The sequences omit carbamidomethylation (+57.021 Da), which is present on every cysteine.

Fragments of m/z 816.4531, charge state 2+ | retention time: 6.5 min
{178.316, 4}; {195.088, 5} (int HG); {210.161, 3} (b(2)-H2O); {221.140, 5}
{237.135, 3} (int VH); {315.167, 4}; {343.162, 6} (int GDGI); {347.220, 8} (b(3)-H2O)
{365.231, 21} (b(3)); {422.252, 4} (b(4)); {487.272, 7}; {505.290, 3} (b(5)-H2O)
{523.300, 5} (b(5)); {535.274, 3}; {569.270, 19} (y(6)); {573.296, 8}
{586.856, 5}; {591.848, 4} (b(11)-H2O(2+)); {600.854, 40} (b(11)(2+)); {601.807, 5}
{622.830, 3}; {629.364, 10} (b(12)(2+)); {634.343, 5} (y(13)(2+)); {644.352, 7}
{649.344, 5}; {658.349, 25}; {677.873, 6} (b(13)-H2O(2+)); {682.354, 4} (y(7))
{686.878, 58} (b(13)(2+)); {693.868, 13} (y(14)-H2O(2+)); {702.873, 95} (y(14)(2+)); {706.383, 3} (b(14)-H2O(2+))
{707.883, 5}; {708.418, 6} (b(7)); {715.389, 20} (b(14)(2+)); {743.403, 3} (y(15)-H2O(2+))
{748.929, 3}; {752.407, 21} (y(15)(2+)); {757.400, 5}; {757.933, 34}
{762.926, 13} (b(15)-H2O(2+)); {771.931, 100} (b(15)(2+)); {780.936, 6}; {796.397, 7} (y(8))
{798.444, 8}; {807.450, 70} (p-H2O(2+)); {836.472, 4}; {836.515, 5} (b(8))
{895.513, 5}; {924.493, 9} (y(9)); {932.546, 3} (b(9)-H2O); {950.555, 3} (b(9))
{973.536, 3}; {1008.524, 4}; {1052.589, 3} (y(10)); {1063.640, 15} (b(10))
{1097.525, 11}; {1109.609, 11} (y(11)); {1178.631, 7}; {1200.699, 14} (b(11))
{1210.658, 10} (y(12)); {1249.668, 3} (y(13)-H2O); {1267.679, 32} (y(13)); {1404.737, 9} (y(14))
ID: KVHGTGKKNLHGDGIA
ID confidence: 99%
Close rivals: none found
Elemental formula: C70H118N24O21; Precursor mass error: +0.8 ppm; Matched intensity: 79%; Bond coverage: 15 of 15; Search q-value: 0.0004; Protein: Vesicular integral-membrane protein VIP36 (LMAN2, Q12907); Position in protein: 119-134; Species: Homo sapiens; Measured neutral mass: 1630.892 Da; Specificity: one end was not made by the enzyme

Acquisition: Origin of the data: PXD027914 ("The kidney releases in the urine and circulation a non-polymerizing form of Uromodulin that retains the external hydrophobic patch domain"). The sample derives from Homo sapiens. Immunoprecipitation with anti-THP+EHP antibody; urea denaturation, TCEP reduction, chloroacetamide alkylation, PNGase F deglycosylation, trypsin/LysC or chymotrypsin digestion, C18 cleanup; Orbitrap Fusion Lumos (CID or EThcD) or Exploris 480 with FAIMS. Sample details: method: Orbitrap Fusion Lumos, chymotrypsin digest, EThcD. Peptides were generated by digestion with chymotrypsin. Fragmentation by HCD.